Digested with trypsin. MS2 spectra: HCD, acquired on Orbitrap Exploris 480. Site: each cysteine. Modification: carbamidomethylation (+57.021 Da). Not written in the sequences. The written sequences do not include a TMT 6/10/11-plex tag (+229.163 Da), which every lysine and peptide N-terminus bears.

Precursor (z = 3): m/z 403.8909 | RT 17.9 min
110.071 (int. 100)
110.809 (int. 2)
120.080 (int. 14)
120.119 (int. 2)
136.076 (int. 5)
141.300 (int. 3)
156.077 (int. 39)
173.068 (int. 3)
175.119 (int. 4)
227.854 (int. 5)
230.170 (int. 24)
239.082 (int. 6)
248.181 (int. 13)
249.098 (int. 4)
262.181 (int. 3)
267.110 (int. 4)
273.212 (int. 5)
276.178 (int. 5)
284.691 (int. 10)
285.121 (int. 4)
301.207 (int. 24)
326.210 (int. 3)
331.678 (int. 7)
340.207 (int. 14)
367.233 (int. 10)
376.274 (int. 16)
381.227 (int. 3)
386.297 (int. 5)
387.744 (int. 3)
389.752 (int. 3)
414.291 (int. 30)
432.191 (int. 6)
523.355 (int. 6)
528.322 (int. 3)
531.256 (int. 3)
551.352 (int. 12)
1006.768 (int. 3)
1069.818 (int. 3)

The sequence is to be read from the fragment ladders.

Neutral precursor mass: 1208.651 Da, from m/z 403.8909 at charge 3+.

y ladder (C-terminus first), start = water + proton (19.018):
y1 156.077: +137.059 = H
y2 285.121: +129.044 = E
y3 432.191: +147.070 = F
y4 531.256: +99.065 = V
Final y -> MH+: 678.40 = a gap (residues unknown)

Stepping through the b ions from the N-terminus, beginning from a proton (1.007):
b1 301.207: +300.200 = A with the terminal +229.16
b2 414.291: +113.084 = L/I
b3 551.352: +137.061 = H

From b 551.352, y 531.256 and the neutral mass: 128.06 = Q

The matched peptide is ALHQVFEH, calculated mass 1208.650 Da. Telling L from I takes more than these masses.

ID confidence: very strong
Fragment matches: 110.071 [Imm-H] | 120.080 [Imm-F] | 156.077 [y1] | 230.170 [whole tag] | 267.110 [y2-H2O] | 273.212 [a1] | 276.178 [b3^2] | 285.121 [y2] | 301.207 [b1] | 340.207 [b4^2] | 381.227 [b5-NH3^2] | 386.297 [a2] | 414.291 [b2] | 432.191 [y3] | 523.355 [a3] | 531.256 [y4] | 551.352 [b3]